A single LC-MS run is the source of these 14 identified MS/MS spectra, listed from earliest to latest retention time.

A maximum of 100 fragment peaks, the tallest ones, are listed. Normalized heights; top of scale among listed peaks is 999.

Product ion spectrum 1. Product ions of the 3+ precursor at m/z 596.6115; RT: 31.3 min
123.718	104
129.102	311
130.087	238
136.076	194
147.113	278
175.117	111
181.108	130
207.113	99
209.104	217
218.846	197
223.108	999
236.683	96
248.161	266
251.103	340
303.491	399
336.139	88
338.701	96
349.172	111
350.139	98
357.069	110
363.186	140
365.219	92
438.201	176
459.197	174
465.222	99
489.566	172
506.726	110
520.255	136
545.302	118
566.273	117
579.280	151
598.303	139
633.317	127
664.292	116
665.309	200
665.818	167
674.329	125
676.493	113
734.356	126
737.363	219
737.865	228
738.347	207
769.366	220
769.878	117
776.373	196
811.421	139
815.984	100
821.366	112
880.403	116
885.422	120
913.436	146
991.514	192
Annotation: {"129.10": "y1-H2O+", "130.09": "y1-NH3+", "136.08": "immonium Y", "147.11": "y1+", "181.11": "internal-AH-CO", "209.10": "internal-AH", "223.11": "a2+", "251.10": "b2+", "349.17": "y3+", "438.20": "y7++", "459.20": "b4+", "489.57": "y12+++", "506.73": "y8++", "633.32": "y11-CH4SO++", "665.31": "y11++", "737.36": "y13-CH4SO++", "737.87": "y13-CH4SO++ iso1", "738.35": "y6+", "769.37": "y13++", "776.37": "b7+", "821.37": "b14++", "913.44": "b8+"}
Candidate peptides:
  SYAHFGIHHEM[+15.9949]LSDK	confident, 99%

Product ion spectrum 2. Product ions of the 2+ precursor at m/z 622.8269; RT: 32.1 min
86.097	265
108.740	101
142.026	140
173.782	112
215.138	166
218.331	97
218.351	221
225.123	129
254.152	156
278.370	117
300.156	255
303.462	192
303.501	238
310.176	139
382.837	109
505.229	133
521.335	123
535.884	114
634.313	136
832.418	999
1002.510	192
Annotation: {"86.10": "immonium L/I", "215.14": "a2+", "225.12": "b2-H2O+", "300.16": "b3+", "634.31": "y5+", "832.42": "y7+", "1002.51": "y9+"}
Candidate peptides:
  ELGLPTSEDRK	fairly confident, 90%

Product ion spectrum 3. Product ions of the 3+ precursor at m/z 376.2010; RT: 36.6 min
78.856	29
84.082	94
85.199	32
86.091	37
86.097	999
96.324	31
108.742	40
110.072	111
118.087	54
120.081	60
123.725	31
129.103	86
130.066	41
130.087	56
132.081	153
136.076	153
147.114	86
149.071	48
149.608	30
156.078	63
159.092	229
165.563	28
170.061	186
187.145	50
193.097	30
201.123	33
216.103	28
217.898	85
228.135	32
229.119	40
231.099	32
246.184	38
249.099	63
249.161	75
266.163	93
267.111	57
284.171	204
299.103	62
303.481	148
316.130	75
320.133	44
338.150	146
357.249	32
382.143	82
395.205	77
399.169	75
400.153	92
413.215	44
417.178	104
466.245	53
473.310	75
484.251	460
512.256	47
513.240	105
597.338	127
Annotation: {"84.08": "immonium K-NH3", "86.10": "immonium L/I", "110.07": "immonium H", "129.10": "y1-H2O+", "130.09": "y1-NH3+", "147.11": "y1+", "159.09": "immonium W", "231.10": "internal-ET", "249.10": "internal-EH-H2O", "266.16": "y2-H2O+", "267.11": "internal-EH", "284.17": "y2+", "316.13": "b2+", "338.15": "internal-AEH", "395.21": "y3-H2O+", "399.17": "b3-H2O+", "413.22": "y3+", "417.18": "b3+", "466.25": "y4-H2O+", "484.25": "y4+", "512.26": "b4-H2O+", "597.34": "y5+"}
Candidate peptides:
  WETLIAEHK	confident, 99%

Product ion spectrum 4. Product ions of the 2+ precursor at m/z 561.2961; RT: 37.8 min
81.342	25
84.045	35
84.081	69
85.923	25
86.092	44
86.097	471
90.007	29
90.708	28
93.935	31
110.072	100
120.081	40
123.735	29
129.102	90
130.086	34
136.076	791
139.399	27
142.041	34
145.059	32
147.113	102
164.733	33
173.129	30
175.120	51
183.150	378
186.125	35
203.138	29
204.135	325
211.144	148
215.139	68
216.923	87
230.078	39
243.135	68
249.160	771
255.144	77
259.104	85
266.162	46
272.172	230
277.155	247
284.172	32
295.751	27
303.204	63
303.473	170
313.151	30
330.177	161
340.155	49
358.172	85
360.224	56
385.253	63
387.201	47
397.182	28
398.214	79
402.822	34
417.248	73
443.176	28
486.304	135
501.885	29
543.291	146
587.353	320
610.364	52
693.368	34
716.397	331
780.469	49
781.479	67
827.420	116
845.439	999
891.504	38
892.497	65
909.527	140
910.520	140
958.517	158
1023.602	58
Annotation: {"84.05": "immonium E-H2O", "86.10": "immonium L/I", "136.08": "immonium Y", "175.12": "y1+", "183.15": "internal-IP-CO", "211.14": "internal-IP", "215.14": "internal-TI", "243.14": "internal-LE", "249.16": "a2+", "255.14": "y2-NH3+", "272.17": "y2+", "277.16": "b2+", "385.25": "y3+", "486.30": "y4+", "587.35": "y5+", "716.40": "y6+", "827.42": "y7-H2O+", "845.44": "y7+", "958.52": "y8+"}
Candidate peptides:
  YLEETTIPR	confident, 99%

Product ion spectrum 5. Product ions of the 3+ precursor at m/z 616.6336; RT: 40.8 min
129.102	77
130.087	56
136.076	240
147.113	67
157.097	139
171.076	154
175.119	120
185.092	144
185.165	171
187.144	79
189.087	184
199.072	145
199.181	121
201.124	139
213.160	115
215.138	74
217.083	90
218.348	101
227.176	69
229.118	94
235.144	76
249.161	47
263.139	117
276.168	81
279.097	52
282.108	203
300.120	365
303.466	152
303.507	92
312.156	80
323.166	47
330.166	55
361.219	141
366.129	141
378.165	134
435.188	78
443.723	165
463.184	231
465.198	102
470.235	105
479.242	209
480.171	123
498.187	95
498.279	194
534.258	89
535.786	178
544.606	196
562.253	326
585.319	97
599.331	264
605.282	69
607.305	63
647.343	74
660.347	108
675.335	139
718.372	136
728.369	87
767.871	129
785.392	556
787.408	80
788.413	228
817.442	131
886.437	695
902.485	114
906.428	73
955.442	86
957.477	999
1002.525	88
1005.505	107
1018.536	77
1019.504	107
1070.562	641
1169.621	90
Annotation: {"136.08": "immonium Y", "157.10": "internal-SP-CO", "175.12": "y1+", "185.09": "internal-SP", "185.17": "internal-VI-CO", "189.09": "a2+", "199.07": "b2-H2O+", "213.16": "internal-VI", "217.08": "b2+", "235.14": "internal-YV-CO", "263.14": "internal-YV", "279.10": "internal-DY", "282.11": "internal-PSD-H2O", "300.12": "internal-PSD", "361.22": "y3+", "366.13": "internal-SDY", "378.17": "internal-DYV", "443.72": "y8++", "463.18": "internal-PSDY", "465.20": "internal-SDYV", "470.24": "y9-H2O++", "479.24": "y9++", "498.19": "b5-H2O+", "498.28": "y4+", "535.79": "y10++", "544.61": "y15+++", "562.25": "internal-PSDYV", "585.32": "y11++", "599.33": "y5+", "675.34": "internal-PSDYVI", "728.37": "y6+", "785.39": "y7+", "886.44": "y8+", "957.48": "y9+", "1070.56": "y10+", "1169.62": "y11+"}
Candidate peptides:
  ESPSDYVIATGETHSVR	confident, 99%

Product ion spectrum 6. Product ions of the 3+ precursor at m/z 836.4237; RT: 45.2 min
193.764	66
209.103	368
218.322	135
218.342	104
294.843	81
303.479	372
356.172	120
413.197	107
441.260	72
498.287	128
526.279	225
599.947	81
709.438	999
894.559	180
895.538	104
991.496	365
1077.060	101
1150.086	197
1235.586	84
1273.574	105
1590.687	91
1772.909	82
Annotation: {"209.10": "b2+", "356.17": "b3+", "413.20": "b4+", "498.29": "a5+", "526.28": "b5+", "709.44": "y6+", "894.56": "y8+", "991.50": "y18++", "1150.09": "y21++"}
Candidate peptides:
  AHFGLPSVESEDNTEGKPPIQVR	fairly confident, 90%

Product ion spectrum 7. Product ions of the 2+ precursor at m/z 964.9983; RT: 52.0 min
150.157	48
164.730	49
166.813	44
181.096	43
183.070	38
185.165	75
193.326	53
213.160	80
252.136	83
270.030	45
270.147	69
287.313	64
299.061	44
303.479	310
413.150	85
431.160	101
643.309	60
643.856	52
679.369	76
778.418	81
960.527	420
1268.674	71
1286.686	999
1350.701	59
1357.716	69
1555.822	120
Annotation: {"185.17": "a2+", "213.16": "b2+", "252.14": "internal-PTA-H2O", "270.15": "internal-PTA", "431.16": "internal-C[+58.0055]PTA", "643.31": "b6+", "643.86": "y12++", "679.37": "y13++", "778.42": "y15++", "960.53": "y9+", "1268.67": "y12-H2O+", "1286.69": "y12+", "1357.72": "y13+", "1555.82": "y15+"}
Candidate peptides:
  VIC[+58.0055]PTAPTQPVSLNAGFR	fairly confident, 90%

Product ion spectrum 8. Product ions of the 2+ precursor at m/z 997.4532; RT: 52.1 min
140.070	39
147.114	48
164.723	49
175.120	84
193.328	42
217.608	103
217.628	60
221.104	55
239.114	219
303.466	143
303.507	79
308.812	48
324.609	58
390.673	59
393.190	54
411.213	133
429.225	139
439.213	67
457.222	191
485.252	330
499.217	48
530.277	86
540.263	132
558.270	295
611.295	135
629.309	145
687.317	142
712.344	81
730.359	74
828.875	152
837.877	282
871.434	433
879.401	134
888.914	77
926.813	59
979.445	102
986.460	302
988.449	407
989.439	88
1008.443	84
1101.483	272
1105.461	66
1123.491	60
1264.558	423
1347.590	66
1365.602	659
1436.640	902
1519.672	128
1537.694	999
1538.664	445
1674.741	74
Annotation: {"175.12": "y1+", "221.10": "internal-TH-H2O", "239.11": "internal-TH", "429.23": "a4+", "439.21": "b4-H2O+", "457.22": "b4+", "485.25": "y3+", "530.28": "a5+", "540.26": "b5-H2O+", "558.27": "b5+", "611.30": "b6-H2O+", "629.31": "b6+", "687.32": "y5+", "712.34": "b7-H2O+", "730.36": "b7+", "828.88": "y14-H2O++", "837.88": "y14++", "871.43": "y7+", "879.40": "y15-H2O++", "986.46": "y8+", "988.45": "prec-H2O++", "1008.44": "b9+", "1101.48": "y9+", "1105.46": "b10-H2O+", "1123.49": "b10+", "1264.56": "y10+", "1347.59": "y11-H2O+", "1365.60": "y11+", "1436.64": "y12+", "1519.67": "y13-H2O+", "1537.69": "y13+", "1674.74": "y14+"}
Candidate peptides:
  AFTHTATYDDAISDYFR	confident, 99%

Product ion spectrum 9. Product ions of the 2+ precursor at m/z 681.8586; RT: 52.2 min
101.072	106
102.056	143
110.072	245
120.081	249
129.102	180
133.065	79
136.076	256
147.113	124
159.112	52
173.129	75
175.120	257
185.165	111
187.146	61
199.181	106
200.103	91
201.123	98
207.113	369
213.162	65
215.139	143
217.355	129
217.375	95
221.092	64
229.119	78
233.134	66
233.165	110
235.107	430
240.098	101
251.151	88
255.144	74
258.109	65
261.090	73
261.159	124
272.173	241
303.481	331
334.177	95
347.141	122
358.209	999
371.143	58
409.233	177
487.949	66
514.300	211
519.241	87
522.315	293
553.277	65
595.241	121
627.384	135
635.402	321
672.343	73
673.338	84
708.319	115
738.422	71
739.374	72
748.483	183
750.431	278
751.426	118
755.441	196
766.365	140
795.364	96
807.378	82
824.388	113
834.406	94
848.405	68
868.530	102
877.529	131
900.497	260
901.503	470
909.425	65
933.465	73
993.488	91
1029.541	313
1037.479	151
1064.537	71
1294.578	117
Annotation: {"101.07": "immonium Q", "129.10": "y1-H2O+", "136.08": "immonium Y", "147.11": "y1+", "207.11": "a2+", "235.11": "b2+", "261.16": "y3+", "334.18": "b3+", "358.21": "y4+", "514.30": "y6+", "627.38": "y7+", "738.42": "y8-NH3+", "755.44": "y8+", "868.53": "y9+", "1029.54": "y10+"}
Candidate peptides:
  AYVC[+58.0055]IQLGVPGGK	fairly confident, 90%

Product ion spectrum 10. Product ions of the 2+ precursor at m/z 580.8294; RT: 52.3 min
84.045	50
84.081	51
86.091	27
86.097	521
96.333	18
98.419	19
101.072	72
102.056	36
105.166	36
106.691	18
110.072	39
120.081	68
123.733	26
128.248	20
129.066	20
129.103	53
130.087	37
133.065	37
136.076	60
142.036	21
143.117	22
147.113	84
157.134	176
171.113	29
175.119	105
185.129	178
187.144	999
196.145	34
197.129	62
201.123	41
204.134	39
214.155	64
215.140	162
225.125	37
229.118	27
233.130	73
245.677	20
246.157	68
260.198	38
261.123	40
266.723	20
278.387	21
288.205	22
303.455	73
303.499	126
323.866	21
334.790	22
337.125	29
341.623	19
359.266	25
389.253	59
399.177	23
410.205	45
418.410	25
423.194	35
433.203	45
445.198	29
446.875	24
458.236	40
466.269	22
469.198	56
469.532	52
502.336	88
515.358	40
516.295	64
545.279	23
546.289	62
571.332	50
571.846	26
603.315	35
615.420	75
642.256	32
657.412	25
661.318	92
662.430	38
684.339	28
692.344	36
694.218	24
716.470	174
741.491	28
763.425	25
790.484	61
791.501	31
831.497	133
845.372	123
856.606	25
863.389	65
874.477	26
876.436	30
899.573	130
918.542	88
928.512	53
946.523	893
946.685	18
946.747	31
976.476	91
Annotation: {"86.10": "immonium L/I", "175.12": "y1+", "187.14": "a2+", "197.13": "b2-H2O+", "201.12": "internal-ID-CO", "215.14": "b2+", "229.12": "internal-ID", "288.21": "y2+", "389.25": "y3+", "445.20": "b4+", "502.34": "y4+", "615.42": "y5+", "716.47": "y6+", "831.50": "y7+", "928.51": "y8-H2O+", "946.52": "y8+"}
Candidate peptides:
  TIDDTLLTIR	confident, 99%

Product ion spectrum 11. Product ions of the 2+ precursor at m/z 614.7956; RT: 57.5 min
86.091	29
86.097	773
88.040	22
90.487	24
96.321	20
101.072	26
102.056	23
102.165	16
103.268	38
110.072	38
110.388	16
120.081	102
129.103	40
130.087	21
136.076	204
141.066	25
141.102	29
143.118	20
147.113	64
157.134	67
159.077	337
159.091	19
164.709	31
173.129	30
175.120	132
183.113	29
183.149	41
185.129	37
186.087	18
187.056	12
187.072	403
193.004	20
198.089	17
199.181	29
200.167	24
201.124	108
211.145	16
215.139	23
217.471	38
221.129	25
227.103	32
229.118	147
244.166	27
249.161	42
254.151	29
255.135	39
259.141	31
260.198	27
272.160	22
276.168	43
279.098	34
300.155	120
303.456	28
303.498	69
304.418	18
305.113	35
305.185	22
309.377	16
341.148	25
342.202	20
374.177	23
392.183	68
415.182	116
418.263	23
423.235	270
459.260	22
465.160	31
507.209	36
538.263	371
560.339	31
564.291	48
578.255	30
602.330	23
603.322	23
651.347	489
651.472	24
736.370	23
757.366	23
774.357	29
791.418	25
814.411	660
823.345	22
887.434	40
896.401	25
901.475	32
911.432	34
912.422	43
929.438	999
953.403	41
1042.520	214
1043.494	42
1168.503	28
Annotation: {"86.10": "immonium L/I", "88.04": "a1+", "120.08": "immonium F", "136.08": "immonium Y", "157.13": "internal-AL-CO", "159.08": "a2+", "175.12": "y1+", "185.13": "internal-AL", "187.07": "b2+", "201.12": "internal-LD-CO", "229.12": "internal-LD", "259.14": "y2-NH3+", "272.16": "a3+", "276.17": "y2+", "279.10": "internal-DY", "300.16": "b3+", "392.18": "internal-LDY", "415.18": "b4+", "423.24": "y3+", "507.21": "internal-DYID", "538.26": "y4+", "651.35": "y5+", "814.41": "y6+", "911.43": "y7-H2O+", "912.42": "y7-NH3+", "929.44": "y7+", "1042.52": "y8+"}
Candidate peptides:
  DALDYIDFTR	confident, 99%

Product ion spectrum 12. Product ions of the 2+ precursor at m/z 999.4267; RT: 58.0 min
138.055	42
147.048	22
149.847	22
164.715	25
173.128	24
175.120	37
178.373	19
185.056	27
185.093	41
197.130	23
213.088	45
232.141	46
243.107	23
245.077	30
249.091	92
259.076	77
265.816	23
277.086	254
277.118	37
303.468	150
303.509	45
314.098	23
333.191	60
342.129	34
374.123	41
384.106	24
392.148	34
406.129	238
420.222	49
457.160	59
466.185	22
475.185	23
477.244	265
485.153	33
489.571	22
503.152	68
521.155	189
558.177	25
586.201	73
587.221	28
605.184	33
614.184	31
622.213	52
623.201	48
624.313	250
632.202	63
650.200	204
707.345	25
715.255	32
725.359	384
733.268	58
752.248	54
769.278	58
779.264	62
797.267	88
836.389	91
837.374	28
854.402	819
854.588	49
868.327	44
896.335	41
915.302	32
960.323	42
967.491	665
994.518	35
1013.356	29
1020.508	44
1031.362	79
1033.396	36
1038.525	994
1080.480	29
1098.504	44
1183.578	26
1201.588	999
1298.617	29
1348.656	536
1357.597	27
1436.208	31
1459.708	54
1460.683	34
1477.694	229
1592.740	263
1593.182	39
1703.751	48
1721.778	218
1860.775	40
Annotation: {"175.12": "y1+", "213.09": "b2-CH4SO+", "232.14": "y2+", "245.08": "internal-ED", "249.09": "a2+", "259.08": "b2-H2O+", "277.09": "b2+", "277.12": "internal-EF", "333.19": "y3+", "342.13": "b3-CH4SO+", "374.12": "internal-EED", "392.15": "internal-DEF", "406.13": "b3+", "420.22": "y4+", "457.16": "b4-CH4SO+", "477.24": "y5+", "503.15": "b4-H2O+", "521.16": "b4+", "586.20": "b5-CH4SO+", "624.31": "y6+", "650.20": "b5+", "707.35": "y7-H2O+", "725.36": "y7+", "733.27": "b6-CH4SO+", "769.28": "a6+", "779.26": "b6-H2O+", "797.27": "b6+", "836.39": "y8-H2O+", "837.37": "y8-NH3+", "854.40": "y8+", "896.34": "b7-CH4SO+", "960.32": "b7+", "967.49": "y9+", "1013.36": "b8-H2O+", "1020.51": "y10-H2O+", "1031.36": "b8+", "1038.53": "y10+", "1183.58": "y11-H2O+", "1201.59": "y11+", "1348.66": "y12+", "1460.68": "y13-NH3+", "1477.69": "y13+", "1592.74": "y14+", "1703.75": "y15-H2O+", "1721.78": "y15+"}
Candidate peptides:
  M[+15.9949]EEDEFYAIETFGSTGR	confident, 99%

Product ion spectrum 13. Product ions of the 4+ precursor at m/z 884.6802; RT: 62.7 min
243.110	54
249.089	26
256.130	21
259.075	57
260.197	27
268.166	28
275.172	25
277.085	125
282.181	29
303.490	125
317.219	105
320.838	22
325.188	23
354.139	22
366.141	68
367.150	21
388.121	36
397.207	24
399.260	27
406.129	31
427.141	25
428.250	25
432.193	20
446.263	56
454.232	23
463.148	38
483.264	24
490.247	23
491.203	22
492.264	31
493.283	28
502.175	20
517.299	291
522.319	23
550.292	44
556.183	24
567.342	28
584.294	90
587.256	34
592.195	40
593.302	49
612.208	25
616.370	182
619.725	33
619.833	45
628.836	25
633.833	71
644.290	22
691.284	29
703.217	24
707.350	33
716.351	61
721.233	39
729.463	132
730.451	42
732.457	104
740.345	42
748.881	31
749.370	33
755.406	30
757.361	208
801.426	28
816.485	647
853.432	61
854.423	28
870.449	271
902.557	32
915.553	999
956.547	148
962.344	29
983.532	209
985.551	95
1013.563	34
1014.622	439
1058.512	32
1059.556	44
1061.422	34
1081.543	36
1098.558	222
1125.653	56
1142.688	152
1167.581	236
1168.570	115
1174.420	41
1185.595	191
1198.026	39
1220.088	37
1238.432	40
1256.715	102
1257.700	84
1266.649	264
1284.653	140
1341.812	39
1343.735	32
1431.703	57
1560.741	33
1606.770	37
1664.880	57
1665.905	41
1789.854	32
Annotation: {"243.11": "internal-QN", "249.09": "internal-M[+15.9949]E-CO", "259.08": "internal-M[+15.9949]E-H2O", "260.20": "y2+", "277.09": "internal-M[+15.9949]E", "317.22": "y3+", "388.12": "internal-EEM[+15.9949]-H2O", "399.26": "internal-VVSL", "406.13": "internal-EEM[+15.9949]", "428.25": "y4-H2O+", "432.19": "b4-H2O+", "446.26": "y4+", "463.15": "internal-M[+15.9949]EGE", "483.26": "b9-H2O++", "492.26": "b9++", "517.30": "y5+", "584.29": "b11-H2O++", "587.26": "b5+", "593.30": "b11++", "616.37": "y6+", "633.83": "b12-H2O++", "644.29": "b6+", "707.35": "b13-H2O++", "716.35": "b13++", "729.46": "y7+", "740.35": "b7-NH3+", "757.36": "b7+", "816.49": "y8+", "853.43": "b8-NH3+", "870.45": "b8+", "915.55": "y9+", "983.53": "b9+", "1014.62": "y10+", "1081.54": "b10-NH3+", "1098.56": "b10+", "1125.65": "y11-NH3+", "1142.69": "y11+", "1167.58": "b11-H2O+", "1168.57": "b11-NH3+", "1185.60": "b11+", "1256.72": "y12+", "1266.65": "b12-H2O+", "1284.65": "b12+", "1431.70": "b13+", "1560.74": "b14+"}
Candidate peptides:
  NTSFHGILLDSVM[+15.9949]EGEEEM[+15.9949]QNQVVSLVAEGIK	confident, 99%

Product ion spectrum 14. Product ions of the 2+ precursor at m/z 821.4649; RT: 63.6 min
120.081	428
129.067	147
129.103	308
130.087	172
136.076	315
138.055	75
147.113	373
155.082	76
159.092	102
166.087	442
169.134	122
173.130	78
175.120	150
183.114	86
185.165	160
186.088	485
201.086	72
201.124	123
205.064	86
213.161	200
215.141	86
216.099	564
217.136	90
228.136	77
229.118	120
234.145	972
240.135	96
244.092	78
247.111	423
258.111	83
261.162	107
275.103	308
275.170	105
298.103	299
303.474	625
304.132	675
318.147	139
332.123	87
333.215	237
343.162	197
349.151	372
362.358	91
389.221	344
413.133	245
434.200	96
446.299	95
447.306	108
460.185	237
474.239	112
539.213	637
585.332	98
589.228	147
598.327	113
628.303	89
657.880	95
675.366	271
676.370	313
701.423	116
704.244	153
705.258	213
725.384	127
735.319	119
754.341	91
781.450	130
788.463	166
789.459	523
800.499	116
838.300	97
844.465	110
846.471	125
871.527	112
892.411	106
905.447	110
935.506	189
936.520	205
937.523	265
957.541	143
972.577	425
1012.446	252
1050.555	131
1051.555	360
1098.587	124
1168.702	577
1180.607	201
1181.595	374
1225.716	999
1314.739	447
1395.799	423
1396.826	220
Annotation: {"129.10": "y1-H2O+", "130.09": "y1-NH3+", "147.11": "y1+", "183.11": "b2-CH4SO+", "228.14": "internal-GLG", "240.14": "b3-CH4SO+", "247.11": "b2+", "275.17": "y2+", "304.13": "b3+", "318.15": "internal-M[+15.9949]GL", "474.24": "b5+", "701.42": "y6+", "800.50": "y7+", "871.53": "y8+", "972.58": "y9+", "1168.70": "y11+", "1225.72": "y12+"}
Candidate peptides:
  VM[+15.9949]GLGPVTAVEALLQK	confident, 99%

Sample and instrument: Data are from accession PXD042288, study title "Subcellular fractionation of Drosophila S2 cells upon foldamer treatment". Organism of origin: Drosophila melanogaster. Recorded for this sample: material: cultured cells; medium: Schneider's Drosophila medium; time: 48 h. The protein sample was treated with trypsin for digestion. Recorded with HCD fragmentation (instrument: Q Exactive HF).